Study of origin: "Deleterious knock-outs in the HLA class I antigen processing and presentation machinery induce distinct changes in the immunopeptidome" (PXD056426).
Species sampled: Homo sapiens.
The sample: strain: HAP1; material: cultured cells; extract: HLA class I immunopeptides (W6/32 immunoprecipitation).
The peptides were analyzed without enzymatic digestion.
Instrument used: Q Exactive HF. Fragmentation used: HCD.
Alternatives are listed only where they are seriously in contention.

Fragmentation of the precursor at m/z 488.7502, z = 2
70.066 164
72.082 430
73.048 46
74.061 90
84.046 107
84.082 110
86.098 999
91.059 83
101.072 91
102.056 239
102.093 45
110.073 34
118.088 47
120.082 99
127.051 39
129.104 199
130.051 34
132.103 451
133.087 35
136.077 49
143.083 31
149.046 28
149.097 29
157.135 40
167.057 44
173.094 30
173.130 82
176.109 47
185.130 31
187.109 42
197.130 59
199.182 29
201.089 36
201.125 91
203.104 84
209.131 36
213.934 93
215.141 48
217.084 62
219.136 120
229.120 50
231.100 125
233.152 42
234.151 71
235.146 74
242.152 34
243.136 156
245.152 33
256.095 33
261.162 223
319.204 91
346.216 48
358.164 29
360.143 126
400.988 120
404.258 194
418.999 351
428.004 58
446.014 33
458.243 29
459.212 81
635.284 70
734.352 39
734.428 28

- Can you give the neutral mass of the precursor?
  975.486 Da [(m/z − 1.00728) × 2].

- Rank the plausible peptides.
  TEEVIGSEL [confident]

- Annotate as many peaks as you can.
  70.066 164 n/a
72.082 430 Imm-V
73.048 46 n/a
74.061 90 a(1)
84.046 107 Imm-E-H2O
84.082 110 n/a
86.098 999 Imm-L/I
91.059 83 n/a
101.072 91 n/a
102.056 239 Imm-E
102.093 45 n/a
110.073 34 n/a
118.088 47 n/a
120.082 99 n/a
127.051 39 n/a
129.104 199 n/a
130.051 34 n/a
132.103 451 y(1)
133.087 35 n/a
136.077 49 n/a
143.083 31 n/a
149.046 28 n/a
149.097 29 n/a
157.135 40 n/a
167.057 44 n/a
173.094 30 n/a
173.130 82 n/a
176.109 47 n/a
185.130 31 n/a
187.109 42 n/a
197.130 59 n/a
199.182 29 n/a
201.089 36 n/a
201.125 91 n/a
203.104 84 a(2)
209.131 36 n/a
213.934 93 n/a
215.141 48 n/a
217.084 62 n/a
219.136 120 n/a
229.120 50 n/a
231.100 125 b(2)
233.152 42 n/a
234.151 71 n/a
235.146 74 n/a
242.152 34 n/a
243.136 156 y(2)-H2O
245.152 33 n/a
256.095 33 n/a
261.162 223 n/a
319.204 91 n/a
346.216 48 n/a
358.164 29 internal-EEV
360.143 126 b(3)
400.988 120 n/a
404.258 194 n/a
418.999 351 n/a
428.004 58 n/a
446.014 33 n/a
458.243 29 n/a
459.212 81 b(4)
635.284 70 n/a
734.352 39 n/a
734.428 28 n/a

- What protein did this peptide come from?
  Sialidase-3 (NEU3, Q9UQ49), residues 145 to 153.

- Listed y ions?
  y1.